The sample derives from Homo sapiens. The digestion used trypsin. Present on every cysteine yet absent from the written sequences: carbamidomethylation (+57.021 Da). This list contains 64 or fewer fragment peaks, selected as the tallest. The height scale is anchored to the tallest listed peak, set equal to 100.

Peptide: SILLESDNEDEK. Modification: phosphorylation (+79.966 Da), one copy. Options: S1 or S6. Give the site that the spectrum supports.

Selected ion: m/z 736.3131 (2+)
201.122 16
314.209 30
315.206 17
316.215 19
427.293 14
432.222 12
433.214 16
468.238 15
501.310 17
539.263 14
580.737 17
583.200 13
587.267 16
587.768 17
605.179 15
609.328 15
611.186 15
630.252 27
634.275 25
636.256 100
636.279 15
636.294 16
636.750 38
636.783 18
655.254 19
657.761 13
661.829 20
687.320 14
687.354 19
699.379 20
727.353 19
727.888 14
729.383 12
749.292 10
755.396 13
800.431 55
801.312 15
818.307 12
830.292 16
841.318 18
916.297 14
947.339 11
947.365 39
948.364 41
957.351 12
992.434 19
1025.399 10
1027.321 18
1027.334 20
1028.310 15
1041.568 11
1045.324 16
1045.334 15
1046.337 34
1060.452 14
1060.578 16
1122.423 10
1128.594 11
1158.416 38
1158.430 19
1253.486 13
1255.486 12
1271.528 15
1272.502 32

The modified site is S6, giving SILLES(ph)DNEDEK. Agreement with b3 at 314.209, y10 2+ at 636.256 and y9 at 1158.416 is found for S6 but not for S1.

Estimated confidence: near certain, 99%
Matched peaks:
y5 634.275
y6 749.292
y7 916.297
y8 1045.334
y9 1158.416
y10 1271.528
y10 2+ 636.256
b2 201.122
b3 314.209
b4 427.293
y7-H3PO4 818.307
y8-H3PO4 947.365
y8-H2O 1027.321
y8-NH3 1028.310
y9-H3PO4 1060.452
y10-H2O 1253.486
y10-H3PO4 2+ 587.267
precursor-H3PO4 2+ 687.320
y10-H3PO4 2+ isotope 587.768
y8-H3PO4 isotope 948.364